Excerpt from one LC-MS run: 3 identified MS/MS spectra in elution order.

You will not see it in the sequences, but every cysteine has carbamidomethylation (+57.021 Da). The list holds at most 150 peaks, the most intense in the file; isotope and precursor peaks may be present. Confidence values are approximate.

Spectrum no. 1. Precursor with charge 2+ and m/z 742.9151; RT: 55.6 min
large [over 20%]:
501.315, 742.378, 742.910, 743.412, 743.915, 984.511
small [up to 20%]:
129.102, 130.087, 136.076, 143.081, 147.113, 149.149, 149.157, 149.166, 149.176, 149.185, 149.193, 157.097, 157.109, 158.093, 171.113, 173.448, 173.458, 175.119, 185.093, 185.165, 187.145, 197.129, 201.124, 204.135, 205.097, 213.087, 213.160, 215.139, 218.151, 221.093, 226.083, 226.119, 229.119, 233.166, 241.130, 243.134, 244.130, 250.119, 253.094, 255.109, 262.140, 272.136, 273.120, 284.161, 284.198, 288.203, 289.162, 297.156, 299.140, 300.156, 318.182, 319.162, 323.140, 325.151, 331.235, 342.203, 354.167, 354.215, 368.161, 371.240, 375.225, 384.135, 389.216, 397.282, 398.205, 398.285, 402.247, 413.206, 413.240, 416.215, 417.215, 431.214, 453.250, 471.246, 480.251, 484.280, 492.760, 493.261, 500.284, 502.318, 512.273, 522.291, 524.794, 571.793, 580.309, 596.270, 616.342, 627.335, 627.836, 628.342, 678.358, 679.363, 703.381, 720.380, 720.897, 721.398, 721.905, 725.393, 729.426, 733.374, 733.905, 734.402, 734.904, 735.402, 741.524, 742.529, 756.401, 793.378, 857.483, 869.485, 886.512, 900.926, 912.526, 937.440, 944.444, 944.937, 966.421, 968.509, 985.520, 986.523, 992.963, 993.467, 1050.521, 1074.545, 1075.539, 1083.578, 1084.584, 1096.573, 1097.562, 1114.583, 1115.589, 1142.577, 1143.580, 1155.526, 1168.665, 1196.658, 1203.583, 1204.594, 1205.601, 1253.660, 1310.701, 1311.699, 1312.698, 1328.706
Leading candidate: LTREQQLDVINR [confident]
Fragment assignments: 742.91 (precursor++), 743.41 (precursor++ M+1), 743.92 (precursor++ M+2), 984.51 (b(8)), 501.32 (y(4)), 175.12 (y(1)), 985.52 (b(8) M+1), 734.40 (precursor-NH3++), 1114.58 (y(9)), 272.14 (y(2)-NH3), 1083.58 (b(9)), 734.90 (precursor-NH3++ M+1), 492.76 (b(8)++), 1310.70 (b(11)), 502.32 (y(4) M+1), 402.25 (y(3)), 729.43 (y(6)), 857.48 (y(7)), 627.34 (y(10)-NH3++), 215.14 (b(2)), 289.16 (y(2)), 1311.70 (b(11) M+1), 158.09 (y(1)-NH3), 616.34 (y(5)), 733.91 (precursor-H2O++), 1115.59 (y(9) M+1), 229.12 (internal LD), 1084.58 (b(9) M+1), 197.13 (b(2)-H2O), 986.52 (b(8) M+2), 628.34 (y(10)-NH3++ M+2), 500.28 (b(4)), 187.15 (a(2)), 1196.66 (b(10)), 1253.66 (y(10)-NH3), 185.17 (internal VI-CO), 1168.67 (a(10)), 1097.56 (y(9)-NH3), 735.40 (precursor-NH3++ M+2), 354.22 (b(3)-NH3), 213.16 (internal VI), 869.49 (b(7)), 371.24 (b(3)), 968.51 (y(8)-NH3), 756.40 (b(6)), 627.84 (y(10)-NH3++ M+1), 1096.57 (y(9)-H2O), 1312.70 (b(11) M+2), 493.26 (b(8)++ M+1), 201.12 (internal LD-CO), 157.11 (y(1)-H2O)

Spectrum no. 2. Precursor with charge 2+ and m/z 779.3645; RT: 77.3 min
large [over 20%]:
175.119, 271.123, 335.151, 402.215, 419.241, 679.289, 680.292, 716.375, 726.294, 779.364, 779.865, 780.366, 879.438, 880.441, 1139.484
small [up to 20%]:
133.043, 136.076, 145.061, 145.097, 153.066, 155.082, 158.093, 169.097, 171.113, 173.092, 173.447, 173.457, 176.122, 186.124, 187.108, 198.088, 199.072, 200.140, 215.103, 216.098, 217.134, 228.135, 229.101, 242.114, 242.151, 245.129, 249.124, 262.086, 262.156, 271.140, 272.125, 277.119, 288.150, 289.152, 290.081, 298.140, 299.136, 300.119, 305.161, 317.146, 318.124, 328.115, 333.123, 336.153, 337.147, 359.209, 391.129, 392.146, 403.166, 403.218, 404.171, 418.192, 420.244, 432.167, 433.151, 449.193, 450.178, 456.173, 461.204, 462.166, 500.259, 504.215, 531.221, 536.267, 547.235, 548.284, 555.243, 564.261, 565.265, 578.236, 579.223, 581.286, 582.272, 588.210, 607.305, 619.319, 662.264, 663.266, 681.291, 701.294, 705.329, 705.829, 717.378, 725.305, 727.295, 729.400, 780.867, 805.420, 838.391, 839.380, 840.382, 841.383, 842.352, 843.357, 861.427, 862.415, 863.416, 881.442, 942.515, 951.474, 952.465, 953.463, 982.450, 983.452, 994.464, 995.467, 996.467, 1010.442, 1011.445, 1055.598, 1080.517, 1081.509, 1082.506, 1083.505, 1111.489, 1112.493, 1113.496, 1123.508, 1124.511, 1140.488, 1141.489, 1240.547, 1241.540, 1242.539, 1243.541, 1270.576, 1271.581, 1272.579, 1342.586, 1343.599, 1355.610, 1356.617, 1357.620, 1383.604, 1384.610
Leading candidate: MRFEDYPAEPFR [confident]
Fragment assignments: 779.87 (precursor++ M+1), 779.36 (precursor++), 679.29 (b(5)), 879.44 (y(7)), 419.24 (y(3)), 780.37 (precursor++ M+2), 175.12 (y(1)), 880.44 (y(7) M+1), 271.12 (b(2)-NH3), 716.38 (y(6)), 402.22 (y(3)-NH3), 1139.48 (b(9)), 680.29 (b(5) M+1), 1111.49 (a(9)), 1140.49 (b(9) M+1), 1270.58 (y(10)), 780.87 (precursor++ M+3), 842.35 (b(6)), 1112.49 (a(9) M+1), 1271.58 (y(10) M+1), 717.38 (y(6) M+1), 288.15 (b(2)), 994.46 (y(8)), 564.26 (b(4)), 420.24 (y(3) M+1), 217.13 (internal PF-CO), 305.16 (y(2)-NH3), 1123.51 (y(9)), 995.47 (y(8) M+1), 1010.44 (b(8)), 881.44 (y(7) M+2), 245.13 (internal PF), 1356.62 (a(11) M+1), 843.36 (b(6) M+1), 1141.49 (b(9) M+2), 418.19 (b(3)-NH3), 662.26 (b(5)-NH3), 982.45 (a(8)), 403.22 (y(3)-NH3 M+1), 1355.61 (a(11)), 158.09 (y(1)-NH3), 272.13 (b(2)-NH3 M+1), 1011.45 (b(8) M+1), 392.15 (internal FED), 1124.51 (y(9) M+1), 277.12 (internal FE), 536.27 (a(4)), 705.33 (y(11)-NH3++), 681.29 (b(5) M+2), 1113.50 (a(9) M+2), 298.14 (internal PAE), 862.42 (y(7)-NH3), 1272.58 (y(10) M+2), 136.08 (Y immonium), 861.43 (y(7)-H2O), 565.27 (b(4) M+1), 983.45 (a(8) M+1), 169.10 (internal PA), 619.32 (y(5)), 1384.61 (b(11) M+1), 289.15 (b(2) M+1), 863.42 (y(7)-NH3 M+1), 249.12 (internal FE-CO), 663.27 (b(5)-NH3 M+1), 461.20 (b(7)-H2O++), 705.83 (y(11)-NH3++ M+1), 1357.62 (a(11) M+2), 548.28 (y(4)), 1383.60 (b(11)), 547.24 (b(4)-NH3), 996.47 (y(8) M+2), 176.12 (y(1) M+1)
Likely interfering peptide: GSATCELIFENCR, charge 2, m/z 778.85; its peaks: 145.06 (b(2)), 216.10 (b(3)), 317.15 (b(4)), 335.15 (y(2)), 449.19 (y(3)), 578.24 (y(4)), 725.31 (y(5)), 838.39 (y(6)), 951.47 (y(7)), 1080.52 (y(8)), 1240.55 (y(9))

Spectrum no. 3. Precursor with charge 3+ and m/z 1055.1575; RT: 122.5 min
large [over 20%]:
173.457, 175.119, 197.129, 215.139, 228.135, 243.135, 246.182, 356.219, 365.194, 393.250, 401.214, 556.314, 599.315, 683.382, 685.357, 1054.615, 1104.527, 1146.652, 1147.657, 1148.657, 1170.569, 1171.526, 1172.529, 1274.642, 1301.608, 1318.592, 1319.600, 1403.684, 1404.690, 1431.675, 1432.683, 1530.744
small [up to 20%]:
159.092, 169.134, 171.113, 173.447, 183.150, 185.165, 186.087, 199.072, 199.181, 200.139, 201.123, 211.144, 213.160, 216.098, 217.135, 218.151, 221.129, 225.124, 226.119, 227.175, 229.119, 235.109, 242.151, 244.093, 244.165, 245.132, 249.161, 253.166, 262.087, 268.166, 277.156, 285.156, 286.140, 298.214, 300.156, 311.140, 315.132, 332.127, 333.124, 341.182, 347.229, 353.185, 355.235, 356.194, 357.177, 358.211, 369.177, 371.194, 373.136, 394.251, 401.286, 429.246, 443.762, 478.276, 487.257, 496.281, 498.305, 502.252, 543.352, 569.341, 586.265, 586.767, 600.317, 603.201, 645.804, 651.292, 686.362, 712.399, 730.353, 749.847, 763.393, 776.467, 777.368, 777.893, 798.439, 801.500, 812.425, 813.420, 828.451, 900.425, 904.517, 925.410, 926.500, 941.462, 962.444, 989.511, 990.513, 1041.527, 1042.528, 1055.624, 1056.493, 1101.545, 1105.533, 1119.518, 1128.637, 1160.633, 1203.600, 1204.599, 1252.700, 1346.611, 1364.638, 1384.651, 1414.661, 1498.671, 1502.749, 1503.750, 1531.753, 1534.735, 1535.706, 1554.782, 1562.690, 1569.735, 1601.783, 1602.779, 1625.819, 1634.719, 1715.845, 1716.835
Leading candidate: IREVANEEDDFLVANM(ox)MEDQIEYFVK [probable]; IREVANEEDDFLVANMM(ox)EDQIEYFVK [unlikely]
The peaks do not settle the modification site.
Fragment assignments for the first candidate: 1171.53 (b(10)), 1318.59 (b(11)), 1431.68 (b(12)), 1172.53 (b(10) M+1), 1403.68 (a(12)), 556.31 (y(4)), 1301.61 (y(10)), 393.25 (y(3)), 1319.60 (b(11) M+1), 246.18 (y(2)), 1530.74 (b(13)), 685.36 (y(5)), 1432.68 (b(12) M+1), 683.38 (b(6)), 1170.57 (y(9)), 1404.69 (a(12) M+1), 197.13 (y(3)++), 1041.53 (y(8)), 798.44 (y(6)), 812.43 (b(7)), 1502.75 (a(13)), 1531.75 (b(13) M+1), 1602.78 (b(14) M+1), 586.27 (b(10)++), 569.34 (b(5)), 1503.75 (a(13) M+1), 586.77 (b(10)++ M+1), 300.16 (internal EVA), 1569.74 (y(13)-CH4SO), 651.29 (b(11)-NH3++), 1384.65 (y(11)-CH4SO), 686.36 (y(5) M+1), 498.31 (b(4)), 1042.53 (y(8) M+1), 1601.78 (b(14)), 253.17 (b(2)-NH3), 1562.69 (y(12)), 1414.66 (b(12)-NH3), 926.50 (y(7)), 941.46 (b(8)), 357.18 (internal DQI), 371.19 (internal QIE), 394.25 (y(3) M+1), 333.12 (internal ANM(ox)), 285.16 (internal VAN), 315.13 (internal ANE), 373.14 (internal NEE), 353.19 (internal QIE-H2O)

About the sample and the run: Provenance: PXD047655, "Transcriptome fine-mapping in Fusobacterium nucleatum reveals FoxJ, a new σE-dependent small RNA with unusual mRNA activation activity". Sample source (organism): Fusobacterium nucleatum subsp. nucleatum ATCC 23726. Conditions of this sample: strain: ATCC 23726; material: cells; genome: NZ_CP028109.1. Peptides were produced with trypsin as the protease. The measurements used Orbitrap Fusion as the mass spectrometer and HCD for fragmentation.